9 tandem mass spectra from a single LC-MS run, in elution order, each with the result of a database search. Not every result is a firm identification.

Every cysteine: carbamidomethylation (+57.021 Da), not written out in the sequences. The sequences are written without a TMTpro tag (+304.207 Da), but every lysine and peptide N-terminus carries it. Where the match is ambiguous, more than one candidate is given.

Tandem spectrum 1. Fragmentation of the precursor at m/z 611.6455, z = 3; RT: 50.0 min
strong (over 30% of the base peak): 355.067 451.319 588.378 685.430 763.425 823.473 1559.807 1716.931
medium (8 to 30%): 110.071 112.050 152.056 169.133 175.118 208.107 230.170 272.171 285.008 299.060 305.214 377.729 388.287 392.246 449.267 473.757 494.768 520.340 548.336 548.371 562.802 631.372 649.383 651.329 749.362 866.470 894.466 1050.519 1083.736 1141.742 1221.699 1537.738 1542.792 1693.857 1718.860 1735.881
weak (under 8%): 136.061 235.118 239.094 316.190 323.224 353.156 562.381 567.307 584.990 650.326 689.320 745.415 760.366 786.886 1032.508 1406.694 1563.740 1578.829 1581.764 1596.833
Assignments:
| m/z | ion |
|---|---|
| 451.319 | y1 |
| 588.378 | y2 |
| 685.430 | y3 |
| 392.246 | b1 |
| 449.267 | b2 |
| 548.336 | b3 |
| 649.383 | b4 |
| 763.425 | b5 |
| 894.466 | b6 |
| 377.729 | y4-H3PO4 2+ |
| 631.372 | b4-H2O |
| 745.415 | b5-H2O |
| 1050.519 | b8-H3PO4 |
| 520.340 | a3 |
| 866.470 | a6 |
| 110.071 | imm. H |
| 305.214 | cleaved tag |
Proposed peptides:
1. SGVTNMSS(+79.97)PHK, 95%
Precursor mass error: -0.1 ppm; Intensity explained: 39%; Protein's organism: Mus musculus

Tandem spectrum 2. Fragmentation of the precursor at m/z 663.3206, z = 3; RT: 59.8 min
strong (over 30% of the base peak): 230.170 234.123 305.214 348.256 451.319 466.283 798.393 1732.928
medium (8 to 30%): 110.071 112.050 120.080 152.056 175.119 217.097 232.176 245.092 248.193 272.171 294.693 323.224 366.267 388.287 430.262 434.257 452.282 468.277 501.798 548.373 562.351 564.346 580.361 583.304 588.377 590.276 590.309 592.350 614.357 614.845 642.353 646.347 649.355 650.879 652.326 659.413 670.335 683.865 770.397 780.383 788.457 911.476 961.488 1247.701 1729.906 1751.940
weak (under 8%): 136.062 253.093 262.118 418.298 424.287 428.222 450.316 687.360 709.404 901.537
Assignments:
| m/z | ion |
|---|---|
| 451.319 | y1 |
| 580.361 | y2 |
| 709.404 | y3 |
| 468.277 | b1 |
| 583.304 | b2 |
| 670.335 | b3 |
| 798.393 | b4 |
| 911.476 | b5 |
| 562.351 | y2-H2O |
| 652.326 | b3-H2O |
| 780.383 | b4-H2O |
| 770.397 | a4 |
| 305.214 | cleaved tag |
Proposed peptides:
1. YDSQLSS(+79.97)NEEK, 50%
2. YDSQLS(+79.97)SNEEK, 45%
Protein's organism: Mus musculus

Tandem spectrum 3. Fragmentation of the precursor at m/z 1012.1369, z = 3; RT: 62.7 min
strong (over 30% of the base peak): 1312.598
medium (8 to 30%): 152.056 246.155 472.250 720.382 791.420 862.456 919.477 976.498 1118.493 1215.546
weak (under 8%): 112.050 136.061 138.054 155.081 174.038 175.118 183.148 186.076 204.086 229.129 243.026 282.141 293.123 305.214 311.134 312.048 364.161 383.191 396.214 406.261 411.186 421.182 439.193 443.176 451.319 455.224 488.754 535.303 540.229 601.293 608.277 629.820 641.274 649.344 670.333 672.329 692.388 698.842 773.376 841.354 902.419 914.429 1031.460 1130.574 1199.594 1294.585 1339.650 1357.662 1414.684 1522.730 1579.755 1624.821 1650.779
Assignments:
| m/z | ion |
|---|---|
| 175.118 | y1 |
| 246.155 | y2 |
| 472.250 | y4 |
| 601.293 | y5 |
| 672.329 | y6 |
| 773.376 | y7 |
| 902.419 | y8 |
| 1031.460 | y9 |
| 1118.493 | y10 |
| 1215.546 | y11 |
| 608.277 | y11 2+ |
| 1312.598 | y12 |
| 1522.730 | y14 |
| 1579.755 | y15 |
| 1650.779 | y16 |
| 406.261 | b1 |
| 535.303 | b2 |
| 649.344 | b4 |
| 720.382 | b5 |
| 791.420 | b6 |
| 862.456 | b7 |
| 919.477 | b8 |
| 976.498 | b9 |
| 1130.574 | b11 |
| 229.129 | y2-NH3 |
| 455.224 | y4-NH3 |
| 1294.585 | y12-H2O |
| 1199.594 | b12-H3PO4 |
| 1357.662 | b14-H3PO4 |
| 1414.684 | b15-H3PO4 |
| 1624.821 | b17-H3PO4 |
| 692.388 | a5 |
| 155.081 | int GP |
| 411.186 | int PPSE |
| 443.176 | int PSEE |
| 540.229 | int PPSEE |
| 641.274 | int PPSEET |
| 305.214 | cleaved tag |
Proposed peptides:
1. TEGGAAAGGPGS(+79.97)SAGPLPPSEETAEPEAR, 65%
2. TEGGAAAGGPGSS(+79.97)AGPLPPSEETAEPEAR, 35%
Protein's organism: Mus musculus

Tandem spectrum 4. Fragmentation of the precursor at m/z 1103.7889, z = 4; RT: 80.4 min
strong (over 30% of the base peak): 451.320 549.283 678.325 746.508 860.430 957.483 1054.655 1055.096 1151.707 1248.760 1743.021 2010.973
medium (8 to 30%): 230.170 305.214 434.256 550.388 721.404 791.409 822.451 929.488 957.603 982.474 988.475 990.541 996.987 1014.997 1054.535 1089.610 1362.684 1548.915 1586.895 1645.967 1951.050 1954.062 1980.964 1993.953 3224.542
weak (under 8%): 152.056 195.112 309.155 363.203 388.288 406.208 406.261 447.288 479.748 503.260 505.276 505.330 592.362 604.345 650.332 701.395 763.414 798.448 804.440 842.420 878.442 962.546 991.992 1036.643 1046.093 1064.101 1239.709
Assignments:
| m/z | ion |
|---|---|
| 451.320 | y1 |
| 1239.709 | y8 |
| 1548.915 | y11 |
| 1645.967 | y12 |
| 1743.021 | y13 |
| 406.261 | b1 |
| 505.330 | b2 |
| 592.362 | b3 |
| 721.404 | b4 |
| 822.451 | b5 |
| 990.541 | b7 |
| 1089.610 | b8 |
| 804.440 | b5-H2O |
| 962.546 | a7 |
| 305.214 | cleaved tag |
Proposed peptides:
1. TVSETPAVPPVSEDEDDDDDAT(+79.97)PPPVIAPRPEHTK, 50%
2. TVSETPAVPPVS(+79.97)EDEDDDDDATPPPVIAPRPEHTK, 40%
Protein's organism: Mus musculus

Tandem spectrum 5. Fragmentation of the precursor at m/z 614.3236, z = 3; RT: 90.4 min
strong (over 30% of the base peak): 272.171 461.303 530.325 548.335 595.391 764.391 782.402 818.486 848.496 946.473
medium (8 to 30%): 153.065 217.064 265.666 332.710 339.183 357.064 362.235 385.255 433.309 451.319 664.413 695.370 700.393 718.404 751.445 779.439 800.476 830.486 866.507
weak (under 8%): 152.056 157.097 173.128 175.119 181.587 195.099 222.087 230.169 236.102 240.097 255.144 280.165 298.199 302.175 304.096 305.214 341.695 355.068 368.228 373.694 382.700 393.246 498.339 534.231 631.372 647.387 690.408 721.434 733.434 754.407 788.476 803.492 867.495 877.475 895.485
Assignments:
| m/z | ion |
|---|---|
| 175.119 | y1 |
| 272.171 | y2 |
| 385.255 | y3 |
| 498.339 | y4 |
| 595.391 | y5 |
| 298.199 | y5 2+ |
| 946.473 | y8 |
| 362.235 | b1 |
| 461.303 | b2 |
| 548.335 | b3 |
| 695.370 | b4 |
| 782.402 | b5 |
| 895.485 | b6 |
| 255.144 | y2-NH3 |
| 368.228 | y3-NH3 |
| 664.413 | y6-H3PO4 |
| 332.710 | y6-H3PO4 2+ |
| 751.445 | y7-H3PO4 |
| 848.496 | y8-H3PO4 |
| 530.325 | b3-H2O |
| 631.372 | b4-CH4SO |
| 718.404 | b5-CH4SO |
| 764.391 | b5-H2O |
| 877.475 | b6-H2O |
| 433.309 | a2 |
| 754.407 | a5 |
| 867.495 | a6 |
| 305.214 | cleaved tag |
Proposed peptides:
1. GVSM(+15.99)SLPSS(+79.97)PLLPR, 98%
Precursor mass error: -0.0 ppm; Intensity explained: 67%; Protein's organism: Mus musculus

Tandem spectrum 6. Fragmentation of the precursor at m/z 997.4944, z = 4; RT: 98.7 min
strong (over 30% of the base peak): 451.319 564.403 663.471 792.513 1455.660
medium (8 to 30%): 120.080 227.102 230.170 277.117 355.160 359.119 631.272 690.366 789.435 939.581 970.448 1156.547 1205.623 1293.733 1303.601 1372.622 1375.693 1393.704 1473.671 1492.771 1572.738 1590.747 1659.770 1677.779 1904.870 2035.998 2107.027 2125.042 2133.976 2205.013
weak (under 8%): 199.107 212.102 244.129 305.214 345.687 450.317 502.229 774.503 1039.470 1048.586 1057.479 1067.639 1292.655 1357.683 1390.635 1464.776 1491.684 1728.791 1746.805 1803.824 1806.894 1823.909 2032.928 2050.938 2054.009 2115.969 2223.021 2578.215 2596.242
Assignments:
| m/z | ion |
|---|---|
| 451.319 | y1 |
| 564.403 | y2 |
| 663.471 | y3 |
| 792.513 | y4 |
| 939.581 | y5 |
| 1067.639 | y6 |
| 1293.733 | y8 |
| 1303.601 | b8 |
| 1390.635 | b9 |
| 1491.684 | b10 |
| 1590.747 | b11 |
| 1677.779 | b12 |
| 2050.938 | b16 |
| 2223.021 | b18 |
| 774.503 | y4-H2O |
| 690.366 | b3-H3PO4 |
| 345.687 | b3-H3PO4 2+ |
| 789.435 | b4-H3PO4 |
| 970.448 | b5-H2O |
| 1057.479 | b6-H2O |
| 1156.547 | b7-H2O |
| 1205.623 | b8-H3PO4 |
| 1292.655 | b9-H3PO4 |
| 1372.622 | b9-H2O |
| 1393.704 | b10-H3PO4 |
| 1473.671 | b10-H2O |
| 1492.771 | b11-H3PO4 |
| 1572.738 | b11-H2O |
| 1659.770 | b12-H2O |
| 1746.805 | b13-H2O |
| 1803.824 | b14-H2O |
| 1904.870 | b15-H2O |
| 2032.928 | b16-H2O |
| 2054.009 | b17-H3PO4 |
| 2133.976 | b17-H2O |
| 2125.042 | b18-H3PO4 |
| 2205.013 | b18-H2O |
| 2596.242 | b22-H3PO4 |
| 199.107 | int PE-CO |
| 227.102 | int PE |
| 277.117 | int FE |
| 355.160 | int PEQ |
| 359.119 | int QDD |
| 502.229 | int PEQF |
| 631.272 | int PEQFE |
| 120.080 | imm. F |
| 305.214 | cleaved tag |
Proposed peptides:
1. RCS(+79.97)VTSVESTVSSGTQTAIQDDPEQFEVIK, 99%
Precursor mass error: +0.2 ppm; Intensity explained: 84%; Protein's organism: Mus musculus

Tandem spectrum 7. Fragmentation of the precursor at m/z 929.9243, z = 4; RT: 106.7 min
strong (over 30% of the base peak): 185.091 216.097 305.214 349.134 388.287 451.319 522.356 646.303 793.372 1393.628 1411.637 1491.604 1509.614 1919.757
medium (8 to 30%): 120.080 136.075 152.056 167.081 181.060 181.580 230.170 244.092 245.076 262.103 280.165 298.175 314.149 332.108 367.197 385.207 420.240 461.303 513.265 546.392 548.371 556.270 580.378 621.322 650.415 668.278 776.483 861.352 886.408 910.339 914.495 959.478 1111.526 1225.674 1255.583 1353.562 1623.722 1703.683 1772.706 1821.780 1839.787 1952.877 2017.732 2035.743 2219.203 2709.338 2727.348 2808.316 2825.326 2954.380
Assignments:
| m/z | ion |
|---|---|
| 262.103 | y2 |
| 349.134 | y3 |
| 646.303 | y6 |
| 793.372 | y7 |
| 1225.674 | y8 |
| 420.240 | b1 |
| 886.408 | b5 |
| 1353.562 | b9 |
| 910.339 | b13 2+ |
| 2035.743 | b15 |
| 244.092 | y2-H2O |
| 245.076 | y2-NH3 |
| 332.108 | y3-NH3 |
| 1111.526 | b7-H3PO4 |
| 556.270 | b7-H3PO4 2+ |
| 1255.583 | b9-H3PO4 |
| 668.278 | b9-H2O 2+ |
| 1509.614 | b11-H3PO4 |
| 861.352 | b13-H3PO4 2+ |
| 2017.732 | b15-H2O |
| 280.165 | int PSI-H2O |
| 298.175 | int PSI |
| 385.207 | int PSIS |
| 513.265 | int PSISQ |
| 776.483 | int TELK |
| 120.080 | imm. F |
| 136.075 | imm. Y |
| 305.214 | cleaved tag |
Proposed peptides:
1. DTYSDRS(+79.97)GSSS(+79.97)PDSEITELKFPSISQD, 50%
2. DTYSDRS(+79.97)GSS(+79.97)SPDSEITELKFPSISQD, 15%
3. DTYSDRS(+79.97)GS(+79.97)SSPDSEITELKFPSISQD, 5%

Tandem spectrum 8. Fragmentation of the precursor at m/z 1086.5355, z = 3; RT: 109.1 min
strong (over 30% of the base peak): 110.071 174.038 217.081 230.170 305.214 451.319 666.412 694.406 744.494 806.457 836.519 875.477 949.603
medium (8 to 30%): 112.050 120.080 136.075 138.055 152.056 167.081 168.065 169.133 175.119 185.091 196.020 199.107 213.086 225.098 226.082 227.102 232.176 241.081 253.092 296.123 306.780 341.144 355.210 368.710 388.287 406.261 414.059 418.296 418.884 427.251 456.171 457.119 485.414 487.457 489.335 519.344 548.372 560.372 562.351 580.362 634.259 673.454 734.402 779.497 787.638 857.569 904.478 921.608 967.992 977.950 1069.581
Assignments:
| m/z | ion |
|---|---|
| 451.319 | y1 |
| 580.362 | y2 |
| 806.457 | y4 |
| 406.261 | b1 |
| 519.344 | b2 |
| 666.412 | b3 |
| 779.497 | b4 |
| 836.519 | b5 |
| 949.603 | b6 |
| 562.351 | y2-H2O |
| 875.477 | y5-H3PO4 |
| 1069.581 | y7-H3PO4 |
| 921.608 | a6 |
| 185.091 | int PD-CO |
| 199.107 | int PE-CO |
| 213.086 | int PD |
| 225.098 | int HS |
| 227.102 | int PE |
| 253.092 | int DH |
| 456.171 | int PDEN |
| 110.071 | imm. H |
| 120.080 | imm. F |
| 305.214 | cleaved tag |
Proposed peptides:
1. TLFLGIPDENFEDHSAPPS(+79.97)PEEK, 95%
Precursor mass error: +0.6 ppm; Intensity explained: 54%; Protein's organism: Mus musculus

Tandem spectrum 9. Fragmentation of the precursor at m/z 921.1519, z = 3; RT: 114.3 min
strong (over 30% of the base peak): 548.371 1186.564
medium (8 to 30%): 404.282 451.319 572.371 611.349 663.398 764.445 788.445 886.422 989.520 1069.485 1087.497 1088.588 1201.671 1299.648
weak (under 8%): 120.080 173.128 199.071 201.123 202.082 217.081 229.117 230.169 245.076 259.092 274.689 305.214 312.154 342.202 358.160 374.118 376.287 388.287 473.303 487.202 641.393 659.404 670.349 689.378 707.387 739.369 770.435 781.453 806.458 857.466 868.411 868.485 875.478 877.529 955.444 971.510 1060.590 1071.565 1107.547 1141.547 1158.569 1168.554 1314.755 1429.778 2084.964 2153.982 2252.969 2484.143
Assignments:
| m/z | ion |
|---|---|
| 451.319 | y1 |
| 548.371 | y2 |
| 274.689 | y2 2+ |
| 663.398 | y3 |
| 764.445 | y4 |
| 877.529 | y5 |
| 788.445 | y11 2+ |
| 404.282 | b1 |
| 670.349 | b3 |
| 886.422 | b5 |
| 1087.497 | b7 |
| 1186.564 | b8 |
| 1299.648 | b9 |
| 473.303 | b2-H3PO4 |
| 572.371 | b3-H3PO4 |
| 659.404 | b4-H3PO4 |
| 739.369 | b4-H2O |
| 868.411 | b5-H2O |
| 875.478 | b6-H3PO4 |
| 955.444 | b6-H2O |
| 989.520 | b7-H3PO4 |
| 1069.485 | b7-H2O |
| 1088.588 | b8-H3PO4 |
| 1168.554 | b8-H2O |
| 1201.671 | b9-H3PO4 |
| 1314.755 | b10-H3PO4 |
| 1429.778 | b11-H3PO4 |
| 376.287 | a1 |
| 1158.569 | a8 |
| 199.071 | int SE-H2O |
| 201.123 | int LD-CO |
| 202.082 | int SN |
| 217.081 | int SE |
| 229.117 | int LD |
| 245.076 | int DE |
| 259.092 | int EE |
| 342.202 | int LLD |
| 358.160 | int LDE |
| 374.118 | int DEE |
| 487.202 | int LDEE |
| 305.214 | cleaved tag |
Proposed peptides:
1. VS(+79.97)VSESNVLLDEEVLTDPK, 99%
Precursor mass error: +0.3 ppm; Intensity explained: 82%; Protein's organism: Mus musculus

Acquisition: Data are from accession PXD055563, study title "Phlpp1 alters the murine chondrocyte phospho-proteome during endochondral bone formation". Sampled organism(s): Mus musculus. The sample: material: chondrocytes; extract: phosphopeptide enriched (Fe-NTA); fraction: 01. Enzyme used for proteolysis: trypsin. Acquisition was done on Orbitrap Fusion Lumos.